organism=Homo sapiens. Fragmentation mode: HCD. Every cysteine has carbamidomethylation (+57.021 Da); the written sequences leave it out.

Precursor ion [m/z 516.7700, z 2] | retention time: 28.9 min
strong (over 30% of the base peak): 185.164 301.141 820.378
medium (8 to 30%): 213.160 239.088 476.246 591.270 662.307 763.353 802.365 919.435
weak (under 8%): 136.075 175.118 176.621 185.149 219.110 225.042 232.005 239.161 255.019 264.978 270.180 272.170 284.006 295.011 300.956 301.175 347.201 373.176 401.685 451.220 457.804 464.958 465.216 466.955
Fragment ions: y1+ = 175.12, a2+ = 185.16, b2+ = 213.16, b3+ = 270.18, y3+ = 347.20, y7-H2O++ = 373.18, y8-H2O++ = 401.69, y9-H2O++ = 451.22, y4+ = 476.25, y5+ = 591.27, y6+ = 662.31, y7+ = 763.35, y8-H2O+ = 802.37, y8+ = 820.38, y9+ = 919.44
Ranked matches: {"LVGTADEATR": 0.99}
Formula: C42H73N13O17
Precursor mass error: +0.7 ppm
Matched intensity: 72%
Backbone bonds with an ion: 8 of 9
Organism: Homo sapiens